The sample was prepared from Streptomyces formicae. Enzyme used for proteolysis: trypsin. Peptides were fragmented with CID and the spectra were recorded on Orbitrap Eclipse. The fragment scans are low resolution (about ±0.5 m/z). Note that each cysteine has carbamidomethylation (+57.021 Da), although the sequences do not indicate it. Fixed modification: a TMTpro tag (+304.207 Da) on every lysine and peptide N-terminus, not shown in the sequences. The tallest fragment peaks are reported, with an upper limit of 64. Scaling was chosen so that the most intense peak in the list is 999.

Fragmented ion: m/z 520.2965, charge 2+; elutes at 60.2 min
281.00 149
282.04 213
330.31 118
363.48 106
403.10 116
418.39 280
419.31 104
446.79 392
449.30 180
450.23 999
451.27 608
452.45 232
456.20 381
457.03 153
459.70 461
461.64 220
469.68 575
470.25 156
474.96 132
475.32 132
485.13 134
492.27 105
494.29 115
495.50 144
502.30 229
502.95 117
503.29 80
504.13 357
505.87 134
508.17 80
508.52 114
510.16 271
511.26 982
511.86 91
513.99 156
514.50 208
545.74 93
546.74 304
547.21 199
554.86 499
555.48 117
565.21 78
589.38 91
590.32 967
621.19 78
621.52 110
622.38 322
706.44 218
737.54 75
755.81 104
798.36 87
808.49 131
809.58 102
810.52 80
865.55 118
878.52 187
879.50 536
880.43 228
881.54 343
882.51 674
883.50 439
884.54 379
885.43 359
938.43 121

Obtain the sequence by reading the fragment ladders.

Charge 2+ and m/z 520.2965 put the neutral mass of the precursor at 1038.578 Da.

y ions, from the C-terminus, starting at water plus a proton (19.018):
y(n) 450.23: +431.21 = a stretch of undetermined residues
y(n) 565.21: +114.98 = D
y(n) 622.38: +57.17 = G
What is left from the last y ion to MH+: 417.21 = L/I with the terminal +304.21

b ladder (N-terminus first), start = proton (1.007):
b1 418.39: +417.38 = L/I with the terminal +304.21
b2 475.32: +56.93 = G
b3 590.32: +115.00 = D
b4 737.54: +147.22 = F
b5 808.49: +70.95 = A
b6 865.55: +57.06 = G
Subtracting water and the last b ion from MH+: 156.03 = R

Record: peptide LGDFAGR, matched; mass 1038.578 Da, calculated. Caveat: nothing in these steps tells L from I.

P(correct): 98%
Ions assigned: 450.23 = y4, 565.21 = y5, 622.38 = y6, 418.39 = b1, 475.32 = b2, 590.32 = b3, 737.54 = b4, 808.49 = b5, 865.55 = b6, 511.26 = precursor-H2O^2, 419.31 = b1 13C